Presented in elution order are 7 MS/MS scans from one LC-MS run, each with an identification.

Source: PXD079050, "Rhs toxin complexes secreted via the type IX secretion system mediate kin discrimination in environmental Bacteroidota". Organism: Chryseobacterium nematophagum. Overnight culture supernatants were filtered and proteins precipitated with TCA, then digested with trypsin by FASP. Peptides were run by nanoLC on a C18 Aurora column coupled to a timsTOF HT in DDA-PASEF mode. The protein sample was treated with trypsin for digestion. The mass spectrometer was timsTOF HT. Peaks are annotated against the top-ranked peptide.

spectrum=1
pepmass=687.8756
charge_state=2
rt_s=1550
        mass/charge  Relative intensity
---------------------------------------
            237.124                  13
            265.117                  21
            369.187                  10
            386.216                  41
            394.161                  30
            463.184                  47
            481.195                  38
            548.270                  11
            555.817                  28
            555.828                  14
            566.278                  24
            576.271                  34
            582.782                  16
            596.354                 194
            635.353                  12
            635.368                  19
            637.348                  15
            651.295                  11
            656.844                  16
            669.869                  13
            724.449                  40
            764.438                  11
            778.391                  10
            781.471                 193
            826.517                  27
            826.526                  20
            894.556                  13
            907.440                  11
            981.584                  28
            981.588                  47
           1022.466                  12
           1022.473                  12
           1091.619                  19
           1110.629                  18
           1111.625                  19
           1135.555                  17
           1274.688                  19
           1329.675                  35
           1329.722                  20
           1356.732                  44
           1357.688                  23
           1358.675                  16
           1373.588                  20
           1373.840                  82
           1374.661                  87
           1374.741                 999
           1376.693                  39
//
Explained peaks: 386.216: y3 +PNR, 596.354: y5 +PL, 724.449: y6 +K, 781.471: y7 +G, 894.556: y8 +I, 981.584: y9 +S, 1110.629: y10 +E, 555.817: y10(2+), 637.348: y11(2+) +Y, 265.117: b2 +TY, 394.161: b3 +E, 481.195: b4 +S, 651.295: b6 +IG, 369.187: y3-NH3, 764.438: y7-NH3, 463.184: b4-H2O, 576.271: b5-H2O, 237.124: a2, 1374.741: p, 1111.625: y10 M+1
Top hit: TYESIGKPLPNR, 99%
Chemical formula: C61H99N17O19
Share of listed intensity explained: 72%
Cleavages seen: 8 of 11

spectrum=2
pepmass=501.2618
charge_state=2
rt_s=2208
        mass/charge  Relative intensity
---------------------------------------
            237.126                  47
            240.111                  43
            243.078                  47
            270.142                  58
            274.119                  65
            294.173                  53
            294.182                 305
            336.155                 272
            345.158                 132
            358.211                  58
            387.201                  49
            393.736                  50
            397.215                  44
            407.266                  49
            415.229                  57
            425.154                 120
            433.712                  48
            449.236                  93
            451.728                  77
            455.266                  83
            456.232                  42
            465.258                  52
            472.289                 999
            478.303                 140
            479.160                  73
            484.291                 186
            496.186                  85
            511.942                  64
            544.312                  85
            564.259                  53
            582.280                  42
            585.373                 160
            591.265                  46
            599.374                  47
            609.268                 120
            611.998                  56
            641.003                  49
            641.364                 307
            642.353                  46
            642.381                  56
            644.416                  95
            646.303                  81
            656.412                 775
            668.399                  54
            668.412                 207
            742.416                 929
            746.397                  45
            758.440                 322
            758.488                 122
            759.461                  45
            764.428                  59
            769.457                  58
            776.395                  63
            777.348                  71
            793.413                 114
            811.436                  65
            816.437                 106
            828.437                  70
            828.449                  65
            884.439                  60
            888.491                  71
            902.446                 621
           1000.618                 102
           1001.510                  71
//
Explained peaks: 294.182: y2 +FK, 407.266: y3 +I, 478.303: y4 +A, 641.364: y5 +Y, 742.416: y6 +T, 902.446: y7 +C[+57.0215], 451.728: y7(2+), 884.439: y7-H2O, 1001.510: p, 336.155: internal TYA, 496.186: internal C[+57.0215]TYA
Top hit: VC[+57.0215]TYAIFK, 99%
Chemical formula: C47H72N10O12S
Share of listed intensity explained: 33%
Cleavages seen: 6 of 7

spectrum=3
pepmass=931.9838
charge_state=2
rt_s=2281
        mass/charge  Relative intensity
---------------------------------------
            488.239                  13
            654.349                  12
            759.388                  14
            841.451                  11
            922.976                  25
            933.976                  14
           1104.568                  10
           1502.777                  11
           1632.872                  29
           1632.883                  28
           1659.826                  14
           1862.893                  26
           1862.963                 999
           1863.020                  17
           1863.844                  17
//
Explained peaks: 1104.568: y10, 1632.872: y15, 488.239: b4, 759.388: b7 +SAI, 1659.826: b15, 922.976: p-H2O(2+), 1862.963: p
Top hit: TEKESAIAHYLSTVEGK, 90%
Chemical formula: C81H131N21O29
Share of listed intensity explained: 89%
Cleavages seen: 4 of 16

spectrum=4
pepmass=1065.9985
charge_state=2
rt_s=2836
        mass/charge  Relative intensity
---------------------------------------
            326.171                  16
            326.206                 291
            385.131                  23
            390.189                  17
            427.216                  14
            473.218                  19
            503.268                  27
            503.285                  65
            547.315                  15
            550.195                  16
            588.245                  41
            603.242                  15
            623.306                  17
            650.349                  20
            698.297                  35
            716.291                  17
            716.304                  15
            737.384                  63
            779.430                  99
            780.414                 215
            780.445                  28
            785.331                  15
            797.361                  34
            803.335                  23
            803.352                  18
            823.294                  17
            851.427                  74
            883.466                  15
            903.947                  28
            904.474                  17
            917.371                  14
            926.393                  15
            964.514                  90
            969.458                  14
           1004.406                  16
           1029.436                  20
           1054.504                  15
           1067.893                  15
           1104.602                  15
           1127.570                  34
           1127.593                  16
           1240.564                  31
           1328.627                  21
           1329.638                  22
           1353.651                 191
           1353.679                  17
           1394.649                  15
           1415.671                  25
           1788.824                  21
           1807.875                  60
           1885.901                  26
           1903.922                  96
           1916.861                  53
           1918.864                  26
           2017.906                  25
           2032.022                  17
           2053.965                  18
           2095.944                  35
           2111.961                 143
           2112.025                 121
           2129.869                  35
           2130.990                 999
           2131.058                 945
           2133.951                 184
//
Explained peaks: 503.285: y4, 650.349: y5 +F, 737.384: y6 +S, 851.427: y7 +N, 964.514: y8 +L, 1127.570: y9 +Y, 1328.627: y11 +SN, 1415.671: y12 +S, 1916.861: y16, 2017.906: y17 +T, 473.218: b4, 588.245: b5 +D, 716.304: b6 +Q, 803.335: b7 +S, 1004.406: b9 +SN, 326.171: b3-H2O, 698.297: b6-H2O, 785.331: b7-H2O, 2130.990: p, 1329.638: y11 M+1
Top hit: ITEEDQSSNYLNSFLDQK, 90%
Chemical formula: C91H139N23O36
Share of listed intensity explained: 36%
Cleavages seen: 12 of 17

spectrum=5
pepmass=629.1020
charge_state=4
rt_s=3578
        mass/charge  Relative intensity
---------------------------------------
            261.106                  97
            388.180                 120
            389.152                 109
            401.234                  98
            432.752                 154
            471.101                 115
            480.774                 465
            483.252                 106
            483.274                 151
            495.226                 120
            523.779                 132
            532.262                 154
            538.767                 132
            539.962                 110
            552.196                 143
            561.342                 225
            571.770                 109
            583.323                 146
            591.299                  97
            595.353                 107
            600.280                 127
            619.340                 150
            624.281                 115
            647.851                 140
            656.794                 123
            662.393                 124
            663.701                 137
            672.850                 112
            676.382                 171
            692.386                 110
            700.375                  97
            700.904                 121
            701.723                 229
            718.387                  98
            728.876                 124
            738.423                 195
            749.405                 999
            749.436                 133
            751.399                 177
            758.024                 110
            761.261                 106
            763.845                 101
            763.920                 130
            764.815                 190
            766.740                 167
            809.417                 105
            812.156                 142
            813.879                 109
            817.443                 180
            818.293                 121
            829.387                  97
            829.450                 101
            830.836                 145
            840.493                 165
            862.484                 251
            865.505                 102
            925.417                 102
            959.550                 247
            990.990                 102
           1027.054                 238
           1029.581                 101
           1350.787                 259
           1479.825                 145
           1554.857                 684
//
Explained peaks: 561.342: y5, 692.386: y6 +M, 749.405: y7 +G, 862.484: y8 +L, 959.550: y9 +P, 738.423: b7, 619.340: b11(2+), 1350.787: b12 +L, 1554.857: b14 +FG, 1479.825: b13-H2O, 817.443: b15-H2O(2+)
Top hit: VKEGNPILKEELFGPLGMVMIAK, 90%
Chemical formula: C115H193N27O31S2
Share of listed intensity explained: 33%
Cleavages seen: 8 of 22

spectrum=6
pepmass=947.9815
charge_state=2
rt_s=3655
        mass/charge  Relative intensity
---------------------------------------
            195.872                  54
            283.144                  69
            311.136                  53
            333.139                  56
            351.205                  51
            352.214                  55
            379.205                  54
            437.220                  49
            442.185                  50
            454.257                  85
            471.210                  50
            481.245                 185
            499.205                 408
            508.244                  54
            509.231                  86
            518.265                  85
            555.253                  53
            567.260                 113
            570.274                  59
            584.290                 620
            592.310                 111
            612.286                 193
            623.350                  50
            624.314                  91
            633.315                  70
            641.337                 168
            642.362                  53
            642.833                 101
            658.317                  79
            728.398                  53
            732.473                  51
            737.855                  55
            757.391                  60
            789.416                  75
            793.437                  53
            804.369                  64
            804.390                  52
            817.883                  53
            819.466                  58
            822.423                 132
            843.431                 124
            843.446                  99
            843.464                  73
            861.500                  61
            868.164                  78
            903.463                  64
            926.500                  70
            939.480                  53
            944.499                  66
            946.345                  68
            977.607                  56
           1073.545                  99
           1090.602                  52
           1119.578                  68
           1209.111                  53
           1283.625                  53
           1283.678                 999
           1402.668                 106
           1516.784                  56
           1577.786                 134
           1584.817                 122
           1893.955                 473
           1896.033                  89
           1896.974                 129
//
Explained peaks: 633.315: y5, 843.446: y7 +PI, 944.499: y8 +T, 1073.545: y9 +E, 1283.678: y11 +PI, 1584.817: y14 +MGI, 311.136: b2 +FY, 442.185: b3 +M, 499.205: b4 +G, 612.286: b5 +I, 822.423: b7 +PI, 926.500: y8-H2O, 283.144: a2, 471.210: a4, 584.290: a5, 939.480: p-NH3(2+)
Top hit: FYMGIPIETPIELEDK, 99%
Chemical formula: C88H135N17O27S
Share of listed intensity explained: 44%
Cleavages seen: 8 of 15

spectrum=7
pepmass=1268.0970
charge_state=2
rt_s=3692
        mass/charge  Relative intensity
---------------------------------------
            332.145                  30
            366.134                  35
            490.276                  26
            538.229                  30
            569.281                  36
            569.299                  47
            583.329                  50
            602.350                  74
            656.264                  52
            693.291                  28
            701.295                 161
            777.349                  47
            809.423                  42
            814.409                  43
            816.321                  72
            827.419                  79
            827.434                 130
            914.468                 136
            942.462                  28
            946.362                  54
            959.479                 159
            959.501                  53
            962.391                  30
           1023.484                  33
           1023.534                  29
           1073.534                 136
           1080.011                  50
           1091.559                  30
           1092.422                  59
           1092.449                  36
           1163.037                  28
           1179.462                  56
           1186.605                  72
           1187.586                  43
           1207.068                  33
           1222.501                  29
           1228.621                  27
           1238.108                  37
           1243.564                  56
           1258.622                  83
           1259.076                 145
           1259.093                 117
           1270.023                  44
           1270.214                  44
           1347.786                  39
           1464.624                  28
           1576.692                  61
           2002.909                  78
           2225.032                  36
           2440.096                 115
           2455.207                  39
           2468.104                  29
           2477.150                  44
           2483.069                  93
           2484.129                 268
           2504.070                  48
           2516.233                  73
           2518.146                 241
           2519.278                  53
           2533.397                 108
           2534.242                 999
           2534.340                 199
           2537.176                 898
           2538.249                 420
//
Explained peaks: 602.350: y5, 959.479: y8 +PEM, 1073.534: y9 +N, 1186.605: y10 +I, 2225.032: y19, 701.295: b5, 816.321: b6 +D, 1092.422: b8 +FE, 1179.462: b9 +S, 1576.692: b13, 942.462: y8-NH3, 946.362: b7-NH3, 1259.093: p-H2O(2+)
Top hit: FYENFDFESGIINPEMLNEVK, 90%
Chemical formula: C116H167N25O37S
Share of listed intensity explained: 17%
Cleavages seen: 9 of 20